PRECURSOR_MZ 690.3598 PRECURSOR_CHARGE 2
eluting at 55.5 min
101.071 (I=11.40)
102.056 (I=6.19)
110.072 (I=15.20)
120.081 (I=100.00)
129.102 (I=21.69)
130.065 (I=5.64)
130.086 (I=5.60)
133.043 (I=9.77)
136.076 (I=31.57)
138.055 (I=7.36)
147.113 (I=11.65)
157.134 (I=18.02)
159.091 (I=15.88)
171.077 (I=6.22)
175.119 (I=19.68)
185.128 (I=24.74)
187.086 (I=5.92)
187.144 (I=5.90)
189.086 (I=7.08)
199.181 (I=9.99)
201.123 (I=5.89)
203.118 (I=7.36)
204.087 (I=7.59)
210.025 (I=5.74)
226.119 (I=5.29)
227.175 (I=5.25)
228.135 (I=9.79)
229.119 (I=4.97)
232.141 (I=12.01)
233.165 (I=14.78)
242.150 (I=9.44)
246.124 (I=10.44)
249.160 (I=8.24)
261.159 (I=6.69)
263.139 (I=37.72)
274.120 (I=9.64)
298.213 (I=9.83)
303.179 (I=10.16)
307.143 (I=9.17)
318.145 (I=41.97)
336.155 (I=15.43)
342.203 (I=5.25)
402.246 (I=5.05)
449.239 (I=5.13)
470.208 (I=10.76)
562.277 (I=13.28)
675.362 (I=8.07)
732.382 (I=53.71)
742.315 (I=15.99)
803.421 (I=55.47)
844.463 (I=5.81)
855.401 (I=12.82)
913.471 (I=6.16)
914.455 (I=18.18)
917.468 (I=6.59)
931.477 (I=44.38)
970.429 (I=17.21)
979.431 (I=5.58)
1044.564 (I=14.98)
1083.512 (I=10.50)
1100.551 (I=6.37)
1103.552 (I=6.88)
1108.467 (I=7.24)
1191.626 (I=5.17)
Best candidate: STFLQAGLC[+57.0215]VAGR
Probability: 0.99
Alternatives: none
Modified residues: carbamidomethylation on C9 | Calculated mass: 1378.7027 Da | Mass error: +1.7 ppm | Share of listed intensity explained: 55% | Bonds covered: 11 of 12 | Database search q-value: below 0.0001 | Protein: Profilin 3 (PFN3, A0AC11EHA2) | Observed mass: 1378.705 Da | Residues whose order the peaks leave open: S1-T2
Peaks accounted for: 120.081 immonium F, 803.421 y8, 732.382 y7, 931.477 y9, 318.145 b3-H2O, 175.119 y1, 914.455 y9-NH3, 336.155 b3, 1044.564 y10, 233.165 FL-CO internal, 562.277 y5, 232.141 y2, 101.071 immonium Q, 303.179 y3, 228.135 VAG internal, 133.043 immonium C(cam), 274.120 LC[+57.0215] internal, 242.150 LQ internal, 675.362 y6, 189.086 b2, 261.159 FL internal, 171.077 b2-H2O, 1191.626 y11, 449.239 b4, 402.246 y4

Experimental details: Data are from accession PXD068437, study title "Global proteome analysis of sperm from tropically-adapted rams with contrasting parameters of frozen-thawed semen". The sample material stems from Ovis aries. Conditions of this sample: strain: hair sheep. Digestion enzyme: trypsin. Acquired on Q Exactive Plus.